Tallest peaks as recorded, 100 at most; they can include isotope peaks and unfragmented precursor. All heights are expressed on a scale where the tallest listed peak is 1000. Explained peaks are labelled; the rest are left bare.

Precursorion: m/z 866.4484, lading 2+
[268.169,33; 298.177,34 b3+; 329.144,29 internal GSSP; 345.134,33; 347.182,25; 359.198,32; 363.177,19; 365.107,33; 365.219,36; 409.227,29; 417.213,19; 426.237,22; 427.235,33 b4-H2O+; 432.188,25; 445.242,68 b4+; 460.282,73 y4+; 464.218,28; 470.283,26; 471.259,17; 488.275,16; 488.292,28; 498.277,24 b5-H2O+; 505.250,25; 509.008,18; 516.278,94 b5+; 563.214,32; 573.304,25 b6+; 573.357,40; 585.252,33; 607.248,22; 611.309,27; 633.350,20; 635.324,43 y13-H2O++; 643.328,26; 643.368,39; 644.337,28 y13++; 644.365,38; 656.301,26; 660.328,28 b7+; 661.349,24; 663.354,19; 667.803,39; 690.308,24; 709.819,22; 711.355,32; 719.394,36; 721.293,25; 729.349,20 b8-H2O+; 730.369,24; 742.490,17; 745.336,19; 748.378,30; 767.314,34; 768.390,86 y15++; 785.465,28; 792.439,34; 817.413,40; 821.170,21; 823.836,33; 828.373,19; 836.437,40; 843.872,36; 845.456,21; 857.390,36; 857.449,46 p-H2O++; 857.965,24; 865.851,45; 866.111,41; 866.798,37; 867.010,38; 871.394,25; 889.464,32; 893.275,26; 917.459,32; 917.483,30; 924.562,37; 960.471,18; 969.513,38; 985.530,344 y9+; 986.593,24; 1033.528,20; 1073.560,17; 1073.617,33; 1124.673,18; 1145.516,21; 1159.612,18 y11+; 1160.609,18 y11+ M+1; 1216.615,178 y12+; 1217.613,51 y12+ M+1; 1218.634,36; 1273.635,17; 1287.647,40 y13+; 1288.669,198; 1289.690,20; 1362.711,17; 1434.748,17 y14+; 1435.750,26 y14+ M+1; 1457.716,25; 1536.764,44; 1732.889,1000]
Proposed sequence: PVTFAGSSPDEALALTR [99%]
PTMs: none | Theoretical neutral mass: 1730.8839 Da | Error: -1.0 ppm | Explained intensity: 28% | Bond coverage: 8 of 16 | Source protein: Chaperone protein dnaK (CCNA_01543, A0A0H3C6X4) | Protein positions: 146-162 | Taxon: Caulobacter vibrioides

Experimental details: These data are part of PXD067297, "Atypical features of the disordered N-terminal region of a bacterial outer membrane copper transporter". The biological material was derived from Caulobacter vibrioides NA1000. The peptides result from digestion with trypsin. What were the spectra measured on? timsTOF Pro.